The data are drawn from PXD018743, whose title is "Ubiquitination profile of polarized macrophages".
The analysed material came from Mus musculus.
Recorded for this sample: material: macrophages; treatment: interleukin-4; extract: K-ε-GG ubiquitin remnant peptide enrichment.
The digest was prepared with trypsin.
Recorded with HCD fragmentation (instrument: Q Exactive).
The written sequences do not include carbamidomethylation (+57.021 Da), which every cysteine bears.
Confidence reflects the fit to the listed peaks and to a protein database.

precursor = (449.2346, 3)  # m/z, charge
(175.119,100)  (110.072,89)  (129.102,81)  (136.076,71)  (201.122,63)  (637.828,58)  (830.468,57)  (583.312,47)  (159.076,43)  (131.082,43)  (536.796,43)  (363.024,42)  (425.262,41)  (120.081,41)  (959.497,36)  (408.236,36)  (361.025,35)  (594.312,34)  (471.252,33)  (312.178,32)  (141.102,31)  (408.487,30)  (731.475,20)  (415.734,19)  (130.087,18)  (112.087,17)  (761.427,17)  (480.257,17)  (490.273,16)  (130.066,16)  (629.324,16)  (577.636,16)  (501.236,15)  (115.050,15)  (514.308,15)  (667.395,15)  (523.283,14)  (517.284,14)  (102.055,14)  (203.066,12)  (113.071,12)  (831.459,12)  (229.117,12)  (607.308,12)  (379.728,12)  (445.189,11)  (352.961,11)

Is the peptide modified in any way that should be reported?
Yes. Present: a diglycine remnant of ubiquitin on K7.

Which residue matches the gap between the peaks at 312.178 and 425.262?
The distance between the peaks is 113.084, which fits the residue mass of leucine or isoleucine (L/I), 113.084.

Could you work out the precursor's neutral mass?
First m/z − 1.00728, then × 3: 1344.682 Da.

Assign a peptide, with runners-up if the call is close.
{"ASDLEYK[+114.0429]IHR": "99%"}

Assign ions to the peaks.
102.055: imm(E)
110.072: imm(H)
112.087: imm(R-NH3)
131.082: a2
136.076: imm(Y)
159.076: b2
175.119: y1
201.122: internal-DL-CO
203.066: internal-SD
229.117: internal-DL
312.178: y2
408.236: y3-NH3
415.734: y5++
425.262: y3
471.252: y6-H2O++
480.257: y6++
536.796: y7++
594.312: y8++
637.828: y9++
667.395: y4
830.468: y5
959.497: y6